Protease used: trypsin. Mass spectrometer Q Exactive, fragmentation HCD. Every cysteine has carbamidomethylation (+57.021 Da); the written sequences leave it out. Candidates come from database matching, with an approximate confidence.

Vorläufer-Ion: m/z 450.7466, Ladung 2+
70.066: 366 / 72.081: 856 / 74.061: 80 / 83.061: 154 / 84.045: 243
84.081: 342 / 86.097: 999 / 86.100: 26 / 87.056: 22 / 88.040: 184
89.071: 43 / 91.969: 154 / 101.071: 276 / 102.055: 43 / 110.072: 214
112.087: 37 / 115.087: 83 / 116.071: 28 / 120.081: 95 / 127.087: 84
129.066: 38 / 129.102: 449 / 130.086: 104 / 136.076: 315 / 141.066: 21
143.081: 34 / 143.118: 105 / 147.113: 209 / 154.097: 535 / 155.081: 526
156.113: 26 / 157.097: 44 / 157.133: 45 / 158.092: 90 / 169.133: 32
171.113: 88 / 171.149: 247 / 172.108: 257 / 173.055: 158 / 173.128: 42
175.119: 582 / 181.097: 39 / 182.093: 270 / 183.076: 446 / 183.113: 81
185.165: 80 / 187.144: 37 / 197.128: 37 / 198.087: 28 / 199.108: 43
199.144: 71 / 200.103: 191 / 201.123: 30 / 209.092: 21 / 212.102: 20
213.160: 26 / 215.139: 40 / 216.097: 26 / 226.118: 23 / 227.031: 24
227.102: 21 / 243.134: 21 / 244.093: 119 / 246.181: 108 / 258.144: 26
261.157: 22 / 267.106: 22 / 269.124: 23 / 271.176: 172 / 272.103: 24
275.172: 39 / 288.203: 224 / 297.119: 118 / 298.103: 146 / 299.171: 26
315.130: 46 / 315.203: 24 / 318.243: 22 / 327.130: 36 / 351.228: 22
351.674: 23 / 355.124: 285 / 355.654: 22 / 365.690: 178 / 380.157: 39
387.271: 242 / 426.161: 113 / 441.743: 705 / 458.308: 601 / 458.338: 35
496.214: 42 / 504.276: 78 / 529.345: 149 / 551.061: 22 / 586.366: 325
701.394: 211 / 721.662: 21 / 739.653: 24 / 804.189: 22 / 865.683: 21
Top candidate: QADGAAVLR
Confidence: 0.90
Precursor error: -4.3 ppm | Bond coverage: 7 of 8 | Observed mass: 899.479 Da
Marked peaks: y1 175.119, y2 288.203, y3 387.271, y4 458.308, y5 529.345, y6 586.366, y7 701.394, b2 200.103, b3 315.130, y1-NH3 158.092, y2-NH3 271.176, b2-H2O 182.093, b2-NH3 183.076, b3-H2O 297.119, b3-NH3 298.103, b4-NH3 355.124, b5-NH3 426.161, b6-H2O 496.214, a1 101.071, a2 172.108, prec-H2O++ 441.743, int. AA-CO 115.087, int. GA 129.066, int. AA 143.081, int. AV-CO 143.118, int. AV 171.113, int. DG 173.055, int. VL-CO 185.165, int. VL 213.160, int. ADG 244.093, int. GAAV 299.171, imm. V 72.081, imm. Q-NH3 84.045, imm. L/I 86.097, imm. D 88.040, imm. R-NH3 112.087